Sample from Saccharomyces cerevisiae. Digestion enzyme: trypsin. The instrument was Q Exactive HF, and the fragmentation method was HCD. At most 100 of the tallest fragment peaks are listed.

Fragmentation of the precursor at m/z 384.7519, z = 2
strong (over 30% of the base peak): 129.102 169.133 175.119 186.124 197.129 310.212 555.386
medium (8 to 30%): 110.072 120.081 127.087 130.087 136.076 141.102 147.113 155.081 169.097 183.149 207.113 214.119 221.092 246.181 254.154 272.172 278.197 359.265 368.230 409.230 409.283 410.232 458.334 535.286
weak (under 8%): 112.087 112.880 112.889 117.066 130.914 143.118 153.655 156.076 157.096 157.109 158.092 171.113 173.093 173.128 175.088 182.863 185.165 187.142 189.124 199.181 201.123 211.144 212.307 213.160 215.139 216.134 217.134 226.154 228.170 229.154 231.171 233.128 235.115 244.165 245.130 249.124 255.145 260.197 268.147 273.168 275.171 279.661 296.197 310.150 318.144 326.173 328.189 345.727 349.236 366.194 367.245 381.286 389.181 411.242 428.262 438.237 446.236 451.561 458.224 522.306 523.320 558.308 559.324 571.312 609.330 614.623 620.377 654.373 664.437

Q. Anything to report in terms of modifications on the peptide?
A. The answer is no.

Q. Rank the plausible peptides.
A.
1. NVPVIVK | very high, 98%

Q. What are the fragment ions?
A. 129.102 = y1-H2O, 130.087 = y1-NH3, 147.113 = y1, 186.124 = a2, 214.119 = b2, 228.170 = y2-H2O, 229.154 = y2-NH3, 246.181 = y2, 278.197 = y5++, 296.197 = int(VPV), 310.212 = int(PVI), 359.265 = y3, 409.283 = int(VPVI), 458.334 = y4, 523.320 = b5, 555.386 = y5

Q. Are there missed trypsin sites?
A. No, none.